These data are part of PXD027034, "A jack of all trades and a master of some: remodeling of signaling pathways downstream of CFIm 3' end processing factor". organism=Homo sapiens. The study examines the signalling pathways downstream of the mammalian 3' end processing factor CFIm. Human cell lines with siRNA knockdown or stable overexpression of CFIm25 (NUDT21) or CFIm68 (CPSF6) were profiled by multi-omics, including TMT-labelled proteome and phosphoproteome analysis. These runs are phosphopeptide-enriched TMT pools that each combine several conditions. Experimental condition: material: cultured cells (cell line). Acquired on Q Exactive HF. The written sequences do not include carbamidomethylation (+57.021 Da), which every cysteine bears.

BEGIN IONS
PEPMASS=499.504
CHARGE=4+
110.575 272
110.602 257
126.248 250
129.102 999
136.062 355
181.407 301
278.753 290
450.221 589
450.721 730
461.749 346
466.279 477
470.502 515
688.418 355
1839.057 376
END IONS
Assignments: no assignments
Leading candidate: unknown
Precursor neutral mass: 1993.987 Da